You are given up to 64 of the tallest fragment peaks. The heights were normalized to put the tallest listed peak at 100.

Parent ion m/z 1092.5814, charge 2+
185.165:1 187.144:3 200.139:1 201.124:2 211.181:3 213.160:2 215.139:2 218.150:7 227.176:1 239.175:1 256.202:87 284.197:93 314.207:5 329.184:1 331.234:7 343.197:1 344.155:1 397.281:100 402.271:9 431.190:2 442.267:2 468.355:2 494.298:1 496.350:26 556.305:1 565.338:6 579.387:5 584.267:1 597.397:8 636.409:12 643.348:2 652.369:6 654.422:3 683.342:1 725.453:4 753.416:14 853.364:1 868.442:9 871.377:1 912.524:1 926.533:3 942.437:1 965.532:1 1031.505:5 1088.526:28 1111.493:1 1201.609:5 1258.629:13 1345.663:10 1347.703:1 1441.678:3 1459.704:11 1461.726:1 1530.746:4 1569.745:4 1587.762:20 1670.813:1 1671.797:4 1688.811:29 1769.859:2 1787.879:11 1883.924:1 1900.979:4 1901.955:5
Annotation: b3 397.281, b2 284.197, a2 256.202, y17 1688.811, y10 1088.526, b4 496.350, y16 1587.762, y7 753.416, y12 1258.629, b6-18 636.409, y14 1459.704, y18 1787.879, y13 1345.663, y8 868.442, y4 402.271, b5 597.397, y3 331.234, y2 218.150, y6 652.369, y5 565.338, y9 1031.505, y3-17 314.207, y11 1201.609, b5-18 579.387, y17-17 1671.797, y15 1530.746, y19 1900.979, y16-18 1569.745, b7 725.453, b9 926.533, b6 654.422, y18-18 1769.859, y2-17 201.124, a4 468.355, internal LV 213.160, internal LV-28 185.165, internal TGAN 344.155, internal IL 227.176, y17-18 1670.813, y2-18 200.139, internal VTGA 329.184, y19-17 1883.924
Possible peptides:
  (cam)-IILVTGANSGIGYDTSYALAK - 0.70
  another sequence or form - 0.30
Neutral mass: 2183.148 Da

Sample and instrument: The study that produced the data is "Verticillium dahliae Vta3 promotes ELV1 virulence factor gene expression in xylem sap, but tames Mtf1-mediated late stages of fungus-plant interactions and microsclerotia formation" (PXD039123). The sample was obtained from Verticillium dahliae JR2. Sample conditions: strain: JR2; material: mycelium; medium: potato dextrose medium; time: 5 days growth; extract: GFP-Trap pull-down eluate. The proteins had been digested by trypsin. The experiment used Q Exactive HF as its mass spectrometer. Multiply charged fragments may be listed at their singly charged m/z, since the data were charge-deconvoluted.